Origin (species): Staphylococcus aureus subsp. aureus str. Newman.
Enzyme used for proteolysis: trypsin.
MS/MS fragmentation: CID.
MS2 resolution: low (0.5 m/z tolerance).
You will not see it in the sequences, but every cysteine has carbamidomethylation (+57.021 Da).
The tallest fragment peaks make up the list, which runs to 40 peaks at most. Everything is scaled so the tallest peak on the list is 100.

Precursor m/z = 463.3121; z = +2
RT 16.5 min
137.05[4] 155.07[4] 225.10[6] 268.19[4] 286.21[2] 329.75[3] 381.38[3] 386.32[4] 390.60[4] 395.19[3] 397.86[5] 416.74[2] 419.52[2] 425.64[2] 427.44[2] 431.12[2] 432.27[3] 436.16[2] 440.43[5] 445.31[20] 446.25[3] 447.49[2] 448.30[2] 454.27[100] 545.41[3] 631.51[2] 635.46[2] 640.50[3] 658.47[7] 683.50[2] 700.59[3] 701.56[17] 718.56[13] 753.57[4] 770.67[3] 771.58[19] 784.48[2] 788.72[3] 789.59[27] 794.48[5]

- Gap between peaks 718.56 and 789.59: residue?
  Gap: 71.03 | Match: alanine (A) | Residue mass: 71.04

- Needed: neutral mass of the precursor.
  Taking the proton mass 1.00728 off the m/z and then multiplying by 2 gives 924.610 Da.

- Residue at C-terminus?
  Lysine, i.e. K.

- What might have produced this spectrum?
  {"K(+8)ASHILIK(+8)": "99%"}

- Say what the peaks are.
  * 155.07 = y1
* 268.19 = y2
* 381.38 = y3
* 432.27 = b4
* 454.27 = precursor-H2O 2+
* 545.41 = b5
* 640.50 = b6-H2O
* 658.47 = b6
* 700.59 = y6-H2O
* 701.56 = y6-NH3
* 718.56 = y6
* 753.57 = b7-H2O
* 771.58 = b7
* 789.59 = y7

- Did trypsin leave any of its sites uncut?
  None present.

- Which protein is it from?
  Foldase protein PrsA (prsA, A6QI23), residues 143 to 150.